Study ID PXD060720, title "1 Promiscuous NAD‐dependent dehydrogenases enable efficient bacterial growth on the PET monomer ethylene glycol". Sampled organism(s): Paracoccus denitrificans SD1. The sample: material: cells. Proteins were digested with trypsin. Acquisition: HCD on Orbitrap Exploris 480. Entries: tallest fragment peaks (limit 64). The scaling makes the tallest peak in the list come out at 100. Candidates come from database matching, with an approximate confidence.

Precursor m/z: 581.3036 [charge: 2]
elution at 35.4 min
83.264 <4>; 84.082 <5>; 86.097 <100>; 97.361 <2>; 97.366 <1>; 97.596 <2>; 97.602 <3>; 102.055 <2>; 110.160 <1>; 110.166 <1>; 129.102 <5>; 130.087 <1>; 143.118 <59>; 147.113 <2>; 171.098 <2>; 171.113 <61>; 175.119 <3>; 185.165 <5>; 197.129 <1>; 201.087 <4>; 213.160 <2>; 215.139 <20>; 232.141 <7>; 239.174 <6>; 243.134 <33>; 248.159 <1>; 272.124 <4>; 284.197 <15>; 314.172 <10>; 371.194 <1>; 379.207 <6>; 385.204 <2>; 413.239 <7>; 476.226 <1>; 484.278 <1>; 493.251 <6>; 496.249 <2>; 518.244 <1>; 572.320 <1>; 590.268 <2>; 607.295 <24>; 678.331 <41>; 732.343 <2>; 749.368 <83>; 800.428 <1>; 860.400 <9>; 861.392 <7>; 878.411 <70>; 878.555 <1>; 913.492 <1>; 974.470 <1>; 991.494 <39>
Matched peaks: 175.119 y1, 232.141 y2, 379.207 y3, 493.251 y4, 607.295 y5, 678.331 y6, 749.368 y7, 878.411 y8, 991.494 y9, 496.249 y9++, 171.113 b2, 284.197 b3, 413.239 b4, 484.278 b5, 476.226 y4-NH3, 590.268 y5-NH3, 732.343 y7-NH3, 860.400 y8-H2O, 861.392 y8-NH3, 974.470 y9-NH3, 143.118 a2, 185.165 internal-VI-CO, 201.087 internal-EA, 213.160 internal-VI, 215.139 internal-IE-CO, 243.134 internal-IE, 272.124 internal-EAA, 314.172 internal-IEA, 385.204 internal-IEAA, 86.097 immonium L/I, 102.055 immonium E
Best candidate: AVIEAANNFGR, near certain
Calculated mass: 1160.5938 Da; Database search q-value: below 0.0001; Measured neutral mass: 1160.593 Da; Order not fixed by the main ion series: A1-V2